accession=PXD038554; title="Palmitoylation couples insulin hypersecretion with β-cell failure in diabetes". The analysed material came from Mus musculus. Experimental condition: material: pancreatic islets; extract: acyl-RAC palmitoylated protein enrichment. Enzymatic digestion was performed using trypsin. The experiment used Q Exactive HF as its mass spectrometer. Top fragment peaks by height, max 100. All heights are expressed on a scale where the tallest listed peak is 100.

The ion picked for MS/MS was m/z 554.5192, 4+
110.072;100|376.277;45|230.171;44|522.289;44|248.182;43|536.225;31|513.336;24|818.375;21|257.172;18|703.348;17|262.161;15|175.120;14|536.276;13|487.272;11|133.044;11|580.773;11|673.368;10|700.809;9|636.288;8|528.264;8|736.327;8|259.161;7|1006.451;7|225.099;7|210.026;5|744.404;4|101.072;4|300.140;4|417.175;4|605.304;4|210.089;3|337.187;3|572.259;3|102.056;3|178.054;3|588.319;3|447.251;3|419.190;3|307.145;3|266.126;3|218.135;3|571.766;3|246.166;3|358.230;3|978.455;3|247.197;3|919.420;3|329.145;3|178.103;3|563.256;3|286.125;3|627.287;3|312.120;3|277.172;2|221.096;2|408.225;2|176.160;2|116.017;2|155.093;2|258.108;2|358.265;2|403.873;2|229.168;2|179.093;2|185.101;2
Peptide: (tmt)-QETDDTSHQEAAC(cam)HK(tmt)
Probability correct: 0.99
PTMs: a TMT 6/10/11-plex tag on the N-terminus, carbamidomethylation on C13 and a TMT 6/10/11-plex tag on K15
Molecular formula: C84[13C]8H145N25[15N]2O34S
Calculated mass: 2214.0377 Da
Bonds covered: 14 of 14
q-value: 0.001
Protein's organism: Bos taurus
Order not fixed by the main ion series: none
Peak annotations: 376.28 = y1, 513.34 = y2, 257.17 = y2(2+), 673.37 = y3, 337.19 = y3(2+), 744.40 = y4, 408.23 = y5(2+), 605.30 = y8(2+), 403.87 = y8(3+), 358.23 = b1, 487.27 = b2, 588.32 = b3, 703.35 = b4, 818.38 = b5, 919.42 = b6, 1006.45 = b7, 572.26 = b8(2+), 636.29 = b9(2+), 700.81 = b10(2+), 736.33 = b11(2+), 358.27 = y1-18, 528.26 = y7-17(2+), 563.26 = b8-18(2+), 627.29 = b9-18(2+), 978.46 = a7, 225.10 = int. SH, 258.11 = int. QE, 266.13 = int. HQ, 329.15 = int. QEA, 101.07 = Imm-Q, 102.06 = Imm-E, 110.07 = Imm-H, 133.04 = Imm-C(cam), 230.17 = tag ion